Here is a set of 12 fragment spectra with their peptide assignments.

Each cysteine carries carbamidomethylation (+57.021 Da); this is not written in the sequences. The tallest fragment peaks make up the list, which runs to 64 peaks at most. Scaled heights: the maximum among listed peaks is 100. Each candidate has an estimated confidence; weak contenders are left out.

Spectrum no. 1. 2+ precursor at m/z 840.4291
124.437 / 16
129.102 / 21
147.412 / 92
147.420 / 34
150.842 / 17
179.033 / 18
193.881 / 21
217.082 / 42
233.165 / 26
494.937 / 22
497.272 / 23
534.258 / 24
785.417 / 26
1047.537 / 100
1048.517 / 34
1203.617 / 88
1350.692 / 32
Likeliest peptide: TDIFGVGDEETAIGKK (0.90)
Explained intensity: 48%
Peak identities: y10+ (1047.537), y12+ (1203.617), y13+ (1350.692), b2+ (217.082), b5+ (534.258), y1-H2O+ (129.102)

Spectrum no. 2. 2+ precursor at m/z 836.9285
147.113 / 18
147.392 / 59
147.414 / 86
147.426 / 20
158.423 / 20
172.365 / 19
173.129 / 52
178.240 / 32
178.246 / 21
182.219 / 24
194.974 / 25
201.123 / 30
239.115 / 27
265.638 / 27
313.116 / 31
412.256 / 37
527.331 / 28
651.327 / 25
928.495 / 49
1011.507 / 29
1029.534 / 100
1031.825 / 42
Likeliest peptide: SIDSQLTTQSHQISK (0.90)
Explained intensity: 35%
Peak identities: y1+ (147.113), y8+ (928.495), y9+ (1029.534), b2+ (201.123), y9-H2O+ (1011.507), a2+ (173.129)

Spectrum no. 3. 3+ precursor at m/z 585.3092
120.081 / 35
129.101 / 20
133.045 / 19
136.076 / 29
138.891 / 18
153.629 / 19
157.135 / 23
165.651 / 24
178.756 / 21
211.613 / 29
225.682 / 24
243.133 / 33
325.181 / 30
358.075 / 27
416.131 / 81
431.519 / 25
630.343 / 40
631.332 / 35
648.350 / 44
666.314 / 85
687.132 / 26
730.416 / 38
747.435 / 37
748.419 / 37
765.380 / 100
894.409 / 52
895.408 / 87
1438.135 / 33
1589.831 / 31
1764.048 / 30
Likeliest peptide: HPNIVSVLEVFENEK (0.90)
Explained intensity: 36%
Peak identities: y5+ (666.314), y6+ (765.380), y7+ (894.409), b6+ (648.350), y1-H2O+ (129.101), b6-H2O+ (630.343), b6-NH3+ (631.332), Imm-F (120.081)

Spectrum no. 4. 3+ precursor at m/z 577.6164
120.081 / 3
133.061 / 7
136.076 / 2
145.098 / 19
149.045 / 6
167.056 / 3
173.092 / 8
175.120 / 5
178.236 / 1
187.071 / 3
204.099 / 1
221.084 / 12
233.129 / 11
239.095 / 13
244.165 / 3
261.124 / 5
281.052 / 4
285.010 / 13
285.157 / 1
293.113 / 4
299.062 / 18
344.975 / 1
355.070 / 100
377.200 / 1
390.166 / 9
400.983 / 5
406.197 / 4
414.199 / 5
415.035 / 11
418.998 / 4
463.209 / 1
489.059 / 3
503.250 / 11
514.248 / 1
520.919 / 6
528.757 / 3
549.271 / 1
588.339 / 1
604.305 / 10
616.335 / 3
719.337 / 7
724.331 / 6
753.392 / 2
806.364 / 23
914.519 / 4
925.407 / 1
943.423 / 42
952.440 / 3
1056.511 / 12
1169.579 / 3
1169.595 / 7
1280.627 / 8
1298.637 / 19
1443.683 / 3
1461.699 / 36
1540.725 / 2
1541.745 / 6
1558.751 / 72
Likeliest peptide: TAPYELLHSDSLNDR (0.99)
Explained intensity: 57%
Peak identities: y1+ (175.120), y5+ (604.305), y6+ (719.337), y7+ (806.364), y8+ (943.423), y9+ (1056.511), y9++ (528.757), y10+ (1169.595), y11+ (1298.637), y12+ (1461.699), y13+ (1558.751), b2+ (173.092), y8-H2O+ (925.407), y8-H2O++ (463.209), y11-H2O+ (1280.627), y12-H2O+ (1443.683), a2+ (145.098), internal PY-CO (233.129), internal PY (261.124), internal YE (293.113), internal PYE (390.166), internal YEL (406.197), internal PYEL (503.250), internal PYELL (616.335), internal PYELLH (753.392), Imm-Y (136.076)

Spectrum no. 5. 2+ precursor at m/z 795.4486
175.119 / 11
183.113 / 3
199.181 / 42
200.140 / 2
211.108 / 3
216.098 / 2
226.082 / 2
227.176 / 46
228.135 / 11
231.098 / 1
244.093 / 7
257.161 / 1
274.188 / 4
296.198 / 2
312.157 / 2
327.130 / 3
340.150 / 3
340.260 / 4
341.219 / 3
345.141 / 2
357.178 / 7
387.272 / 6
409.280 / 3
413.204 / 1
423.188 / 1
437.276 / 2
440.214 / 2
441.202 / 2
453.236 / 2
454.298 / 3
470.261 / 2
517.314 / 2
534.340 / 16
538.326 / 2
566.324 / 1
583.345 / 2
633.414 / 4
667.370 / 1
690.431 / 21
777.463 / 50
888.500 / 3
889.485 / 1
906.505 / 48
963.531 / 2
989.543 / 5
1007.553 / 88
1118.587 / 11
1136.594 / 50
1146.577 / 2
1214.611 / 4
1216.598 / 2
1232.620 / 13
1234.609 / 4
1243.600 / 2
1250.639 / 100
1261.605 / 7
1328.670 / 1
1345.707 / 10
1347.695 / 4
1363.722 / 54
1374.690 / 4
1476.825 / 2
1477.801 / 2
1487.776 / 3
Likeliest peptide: LLLNETESGVFLVR (0.99)
Explained intensity: 91%
Peak identities: y1+ (175.119), y2+ (274.188), y3+ (387.272), y4+ (534.340), y5+ (633.414), y6+ (690.431), y7+ (777.463), y8+ (906.505), y9+ (1007.553), y10+ (1136.594), y11+ (1250.639), y12+ (1363.722), b2+ (227.176), b3+ (340.260), b4+ (454.298), b5+ (583.345), y2-NH3+ (257.161), y4-NH3+ (517.314), y8-H2O+ (888.500), y8-NH3+ (889.485), y9-H2O+ (989.543), y10-H2O+ (1118.587), y11-H2O+ (1232.620), y12-H2O+ (1345.707), b4-NH3+ (437.276), b5-NH3+ (566.324), b6-NH3+ (667.370), a2+ (199.181), internal LN-CO (200.140), internal NE-CO (216.098), internal NE-H2O (226.082), internal LN (228.135), internal ET (231.098), internal NE (244.093), internal NET-H2O (327.130), internal LLN (341.219), internal NET (345.141), internal LNE (357.178), internal LLNE (470.261)

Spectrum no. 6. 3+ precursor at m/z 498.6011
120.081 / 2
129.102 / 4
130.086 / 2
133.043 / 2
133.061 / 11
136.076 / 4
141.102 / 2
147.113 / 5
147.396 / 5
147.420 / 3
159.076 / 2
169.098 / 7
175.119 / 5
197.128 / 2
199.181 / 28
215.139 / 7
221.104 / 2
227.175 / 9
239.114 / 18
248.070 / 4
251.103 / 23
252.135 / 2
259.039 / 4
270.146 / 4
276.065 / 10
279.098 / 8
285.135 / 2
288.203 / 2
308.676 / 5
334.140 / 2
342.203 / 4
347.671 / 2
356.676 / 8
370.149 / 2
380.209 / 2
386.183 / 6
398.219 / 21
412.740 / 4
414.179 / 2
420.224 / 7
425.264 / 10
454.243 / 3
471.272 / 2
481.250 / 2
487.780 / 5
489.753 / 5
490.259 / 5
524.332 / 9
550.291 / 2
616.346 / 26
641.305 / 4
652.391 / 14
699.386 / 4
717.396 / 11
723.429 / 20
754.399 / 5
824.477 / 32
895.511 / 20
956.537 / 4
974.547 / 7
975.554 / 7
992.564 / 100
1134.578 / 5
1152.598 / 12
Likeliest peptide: LLDCPATAQVHLR (0.99)
Explained intensity: 58%
Peak identities: y1+ (175.119), y2+ (288.203), y3+ (425.264), y4+ (524.332), y5+ (652.391), y6+ (723.429), y7+ (824.477), y7++ (412.740), y8+ (895.511), y9+ (992.564), y10+ (1152.598), b2+ (227.175), b3+ (342.203), y9-H2O+ (974.547), y9-H2O++ (487.780), y10-H2O+ (1134.578), a2+ (199.181), internal PA-CO (141.102), internal PA (169.098), internal DC-CO (248.070), internal PAT-H2O (252.135), internal PAT (270.146), internal DC (276.065), Imm-C(cam) (133.043), y9-H2O+ M+1 (975.554)

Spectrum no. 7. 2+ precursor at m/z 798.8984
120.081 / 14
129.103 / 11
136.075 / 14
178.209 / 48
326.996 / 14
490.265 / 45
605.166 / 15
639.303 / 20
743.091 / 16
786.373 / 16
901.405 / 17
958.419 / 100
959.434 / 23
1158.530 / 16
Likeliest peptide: (pyro)-QLITSIGDFYGSGQK (0.90)
Explained intensity: 56%
Peak identities: y6+ (639.303), y7+ (786.373), y8+ (901.405), y9+ (958.419), y11+ (1158.530), y1-H2O+ (129.103), Imm-F (120.081), Imm-Y (136.075)

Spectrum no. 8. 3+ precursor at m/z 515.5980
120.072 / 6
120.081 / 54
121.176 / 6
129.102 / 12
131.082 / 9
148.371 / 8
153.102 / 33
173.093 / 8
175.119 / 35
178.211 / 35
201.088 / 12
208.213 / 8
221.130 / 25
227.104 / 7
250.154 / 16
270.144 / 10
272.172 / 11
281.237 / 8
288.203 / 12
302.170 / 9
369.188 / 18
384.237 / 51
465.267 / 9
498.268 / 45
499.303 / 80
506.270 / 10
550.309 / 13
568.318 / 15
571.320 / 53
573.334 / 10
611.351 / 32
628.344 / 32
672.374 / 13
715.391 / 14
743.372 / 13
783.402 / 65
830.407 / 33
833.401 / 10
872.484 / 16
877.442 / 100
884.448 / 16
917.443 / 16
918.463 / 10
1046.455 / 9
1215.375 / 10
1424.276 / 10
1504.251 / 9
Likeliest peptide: RVQPSFSDEPLNR (0.99)
Explained intensity: 36%
Peak identities: y1+ (175.119), y4+ (499.303), y4++ (250.154), y5+ (628.344), y6+ (743.372), y7+ (830.407), b3+ (384.237), b5+ (568.318), b6+ (715.391), b8+ (917.443), b2-NH3++ (120.081), b5-H2O+ (550.309)

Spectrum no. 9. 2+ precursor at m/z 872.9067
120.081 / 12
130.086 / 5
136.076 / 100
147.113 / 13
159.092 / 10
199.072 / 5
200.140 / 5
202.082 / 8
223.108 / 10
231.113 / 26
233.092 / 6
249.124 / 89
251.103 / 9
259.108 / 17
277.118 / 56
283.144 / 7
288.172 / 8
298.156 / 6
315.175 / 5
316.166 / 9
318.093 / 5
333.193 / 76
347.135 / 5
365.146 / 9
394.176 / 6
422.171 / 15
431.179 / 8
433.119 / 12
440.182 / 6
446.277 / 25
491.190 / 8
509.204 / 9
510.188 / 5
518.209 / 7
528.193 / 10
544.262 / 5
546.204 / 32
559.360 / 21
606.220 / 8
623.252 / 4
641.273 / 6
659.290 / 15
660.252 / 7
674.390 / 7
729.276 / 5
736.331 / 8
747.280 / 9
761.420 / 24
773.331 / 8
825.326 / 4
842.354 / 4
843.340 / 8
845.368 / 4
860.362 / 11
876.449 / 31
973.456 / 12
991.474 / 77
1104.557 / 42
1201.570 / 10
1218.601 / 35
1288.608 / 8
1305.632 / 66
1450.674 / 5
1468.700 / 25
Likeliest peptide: EFYSNLDDSDLIWK (0.99)
Explained intensity: 80%
Peak identities: y1+ (147.113), y2+ (333.193), y3+ (446.277), y4+ (559.360), y5+ (674.390), y6+ (761.420), y7+ (876.449), y8+ (991.474), y9+ (1104.557), y10+ (1218.601), y11+ (1305.632), y12+ (1468.700), b2+ (277.118), b3+ (440.182), y1-NH3+ (130.086), y2-NH3+ (316.166), y8-H2O+ (973.456), y10-NH3+ (1201.570), y11-NH3+ (1288.608), y12-H2O+ (1450.674), b2-H2O+ (259.108), b3-H2O+ (422.171), b4-H2O+ (509.204), b5-H2O+ (623.252), b6-H2O+ (736.331), a2+ (249.124), internal SN (202.082), internal YS-CO (223.108), internal YS-H2O (233.092), internal YS (251.103), internal DDS (318.093), internal YSN-H2O (347.135), internal YSN (365.146), internal LDDS (431.179), internal DDSD (433.119), Imm-F (120.081), Imm-Y (136.076), Imm-W (159.092)

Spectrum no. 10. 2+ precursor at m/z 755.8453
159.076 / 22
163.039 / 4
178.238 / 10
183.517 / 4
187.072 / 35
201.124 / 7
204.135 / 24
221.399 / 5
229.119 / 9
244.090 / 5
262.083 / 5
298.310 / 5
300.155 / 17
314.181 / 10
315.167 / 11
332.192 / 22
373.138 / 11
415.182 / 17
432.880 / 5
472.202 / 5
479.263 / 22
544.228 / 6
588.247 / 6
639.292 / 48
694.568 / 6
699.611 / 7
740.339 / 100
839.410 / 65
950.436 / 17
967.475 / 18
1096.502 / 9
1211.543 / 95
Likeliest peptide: DAIDEQVTCFQGK (0.99)
Explained intensity: 90%
Peak identities: y2+ (204.135), y3+ (332.192), y4+ (479.263), y5+ (639.292), y6+ (740.339), y7+ (839.410), y8+ (967.475), y9+ (1096.502), y10+ (1211.543), b2+ (187.072), b3+ (300.155), b4+ (415.182), b5+ (544.228), y3-H2O+ (314.181), y3-NH3+ (315.167), y8-NH3+ (950.436), a2+ (159.076), internal VT (201.124), internal ID (229.119), internal DEQ (373.138), internal DEQV (472.202)

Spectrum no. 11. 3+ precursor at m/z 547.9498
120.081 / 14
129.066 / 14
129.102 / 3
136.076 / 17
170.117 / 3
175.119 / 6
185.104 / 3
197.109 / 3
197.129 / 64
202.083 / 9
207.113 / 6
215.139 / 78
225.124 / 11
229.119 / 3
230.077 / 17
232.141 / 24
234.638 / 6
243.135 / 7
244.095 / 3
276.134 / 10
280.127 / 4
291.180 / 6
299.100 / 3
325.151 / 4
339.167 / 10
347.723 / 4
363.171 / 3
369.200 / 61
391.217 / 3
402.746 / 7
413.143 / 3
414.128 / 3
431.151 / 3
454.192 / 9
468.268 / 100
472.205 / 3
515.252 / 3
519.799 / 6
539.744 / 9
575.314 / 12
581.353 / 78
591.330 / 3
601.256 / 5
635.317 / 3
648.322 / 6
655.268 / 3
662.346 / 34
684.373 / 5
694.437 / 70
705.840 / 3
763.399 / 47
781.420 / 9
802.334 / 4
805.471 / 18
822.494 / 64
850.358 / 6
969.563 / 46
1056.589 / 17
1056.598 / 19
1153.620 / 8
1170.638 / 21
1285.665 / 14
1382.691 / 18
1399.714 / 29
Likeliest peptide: EINDNSFQLIVHGR (0.99)
Explained intensity: 72%
Peak identities: y1+ (175.119), y2+ (232.141), y3+ (369.200), y3++ (185.104), y4+ (468.268), y4++ (234.638), y5+ (581.353), y5++ (291.180), y6+ (694.437), y6++ (347.723), y7+ (822.494), y8+ (969.563), y9+ (1056.598), y10+ (1170.638), y11+ (1285.665), y12+ (1399.714), b2+ (243.135), b4+ (472.205), y7-NH3+ (805.471), y9-H2O++ (519.799), y10-NH3+ (1153.620), y12-NH3+ (1382.691), b2-H2O+ (225.124), b3-H2O+ (339.167), b4-H2O+ (454.192), b6-H2O+ (655.268), b7-H2O+ (802.334), a2+ (215.139), internal NS (202.083), internal ND (230.077), internal FQ (276.134), internal NDNS (431.151), Imm-F (120.081)

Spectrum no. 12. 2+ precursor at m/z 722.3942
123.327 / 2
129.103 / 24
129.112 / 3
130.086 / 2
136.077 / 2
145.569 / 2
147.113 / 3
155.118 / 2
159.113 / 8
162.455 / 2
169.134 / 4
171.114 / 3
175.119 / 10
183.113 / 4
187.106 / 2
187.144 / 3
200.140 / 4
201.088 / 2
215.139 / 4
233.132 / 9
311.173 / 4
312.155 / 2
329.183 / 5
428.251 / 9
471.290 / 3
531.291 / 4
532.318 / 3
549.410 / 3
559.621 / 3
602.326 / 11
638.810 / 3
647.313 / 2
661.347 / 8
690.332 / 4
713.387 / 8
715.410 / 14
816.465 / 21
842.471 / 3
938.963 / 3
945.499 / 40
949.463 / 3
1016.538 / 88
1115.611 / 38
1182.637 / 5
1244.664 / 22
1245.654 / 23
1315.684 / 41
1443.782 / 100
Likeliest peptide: KAEVAETLANLER (0.99)
Explained intensity: 78%
Peak identities: y1+ (175.119), y4+ (531.291), y5+ (602.326), y6+ (715.410), y7+ (816.465), y8+ (945.499), y9+ (1016.538), y10+ (1115.611), y11+ (1244.664), y12+ (1315.684), b2+ (200.140), b3+ (329.183), b4+ (428.251), b8+ (842.471), b2-NH3+ (183.113), b3-H2O+ (311.173), b3-NH3+ (312.155), parent-H2O++ (713.387), parent+ (1443.782), internal VA (171.114), internal TL-CO (187.144), internal AE (201.088), internal TL (215.139), Imm-R (129.112)

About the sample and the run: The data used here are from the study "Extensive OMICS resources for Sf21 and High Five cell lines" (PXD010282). Organisms in this study: Spodoptera frugiperda and Trichoplusia ni. Protease for the digest: trypsin. Processing: isotope clusters collapsed and converted to charge 1; other peaks left as measured.